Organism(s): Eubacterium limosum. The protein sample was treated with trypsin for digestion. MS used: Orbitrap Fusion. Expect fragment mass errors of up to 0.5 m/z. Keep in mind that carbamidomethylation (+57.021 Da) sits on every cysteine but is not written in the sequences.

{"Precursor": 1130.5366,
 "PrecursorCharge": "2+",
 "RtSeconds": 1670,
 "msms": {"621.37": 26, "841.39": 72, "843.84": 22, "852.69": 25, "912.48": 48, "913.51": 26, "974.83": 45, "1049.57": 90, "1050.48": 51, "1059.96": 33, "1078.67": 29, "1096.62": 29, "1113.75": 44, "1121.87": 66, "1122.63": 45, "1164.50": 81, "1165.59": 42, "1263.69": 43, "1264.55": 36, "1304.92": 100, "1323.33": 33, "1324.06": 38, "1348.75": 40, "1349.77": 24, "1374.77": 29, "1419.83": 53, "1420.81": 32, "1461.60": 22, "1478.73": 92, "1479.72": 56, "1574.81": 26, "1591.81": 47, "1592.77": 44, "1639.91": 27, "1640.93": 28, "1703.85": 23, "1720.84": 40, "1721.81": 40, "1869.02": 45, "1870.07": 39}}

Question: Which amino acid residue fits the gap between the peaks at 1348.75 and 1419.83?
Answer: Measured gap 71.08 versus residue mass 71.04: a match to alanine (A).

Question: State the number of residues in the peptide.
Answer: 21 residues in total.

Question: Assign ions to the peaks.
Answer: 621.37 -> y5, 841.39 -> y7, 912.48 -> y8, 913.51 -> y8 M+1, 974.83 -> y17^2, 1049.57 -> y9, 1050.48 -> y9 M+1, 1078.67 -> b11-H2O, 1096.62 -> b11, 1121.87 -> parent-H2O^2, 1164.50 -> y10, 1165.59 -> y10 M+1, 1263.69 -> y11, 1264.55 -> y11 M+1, 1348.75 -> b13, 1349.77 -> b13 M+1, 1419.83 -> b14, 1420.81 -> b14 M+1, 1461.60 -> y13-NH3, 1478.73 -> y13, 1479.72 -> y13 M+1, 1574.81 -> y14-NH3, 1591.81 -> y14, 1592.77 -> y14 M+1, 1639.91 -> b16, 1640.93 -> b16 M+1, 1703.85 -> y15-NH3, 1720.84 -> y15, 1721.81 -> y15 M+1, 1869.02 -> b18, 1870.07 -> b18 M+1

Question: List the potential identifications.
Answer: AAGINIELSQVDHAGYNDMNK
Match probability: 99%

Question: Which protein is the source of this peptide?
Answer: Solute-binding protein family 5 domain-containing protein (B2M23_08295, A0AAC9QU12), residues 392 to 412 (other genes whose proteins hold it: 1).

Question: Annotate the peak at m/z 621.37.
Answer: m/z 621.37 corresponds to y5, i.e. the last 5 residues (NDMNK), charge 1+.